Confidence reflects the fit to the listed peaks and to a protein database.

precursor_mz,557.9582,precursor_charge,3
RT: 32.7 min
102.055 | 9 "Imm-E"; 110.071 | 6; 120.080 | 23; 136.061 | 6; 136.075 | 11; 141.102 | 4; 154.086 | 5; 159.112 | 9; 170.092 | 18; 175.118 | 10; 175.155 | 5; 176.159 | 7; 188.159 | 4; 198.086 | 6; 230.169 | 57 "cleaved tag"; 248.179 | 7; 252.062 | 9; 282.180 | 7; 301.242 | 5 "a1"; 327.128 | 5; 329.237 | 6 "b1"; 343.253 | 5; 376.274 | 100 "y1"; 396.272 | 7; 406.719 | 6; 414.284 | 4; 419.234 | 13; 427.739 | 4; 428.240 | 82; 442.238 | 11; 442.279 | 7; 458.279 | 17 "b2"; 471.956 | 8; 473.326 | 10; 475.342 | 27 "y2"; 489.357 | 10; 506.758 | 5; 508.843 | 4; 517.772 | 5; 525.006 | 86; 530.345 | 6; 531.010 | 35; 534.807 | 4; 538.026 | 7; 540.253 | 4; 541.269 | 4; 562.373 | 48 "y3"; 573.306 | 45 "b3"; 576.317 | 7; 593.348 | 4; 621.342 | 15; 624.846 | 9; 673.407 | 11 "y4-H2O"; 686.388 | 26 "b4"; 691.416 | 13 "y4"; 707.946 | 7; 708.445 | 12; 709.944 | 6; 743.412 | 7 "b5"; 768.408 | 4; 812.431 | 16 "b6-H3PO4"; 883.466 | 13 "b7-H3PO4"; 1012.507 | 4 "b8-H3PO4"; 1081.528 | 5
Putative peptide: [TMT6plex]-VEDLGS[Phospho]AESVK[TMT6plex] - near certain
Modifications: a TMT 6/10/11-plex tag on the N-terminus, phosphorylation on S6 and a TMT 6/10/11-plex tag on K11
Precursor mass error: -0.4 ppm
Intensity explained: 43%
Protein: Chaperonin GroEL (groEL, P30717)
Species: Clostridium acetobutylicum
Order not shown by the fragments: S6-A7

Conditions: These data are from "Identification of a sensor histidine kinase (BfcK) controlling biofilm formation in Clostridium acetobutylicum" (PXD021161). Sampled organism(s): Clostridium acetobutylicum. Recorded for this sample: medium: P2 fermentation medium. Protease: trypsin. Mass spectrometer Q Exactive, fragmentation HCD.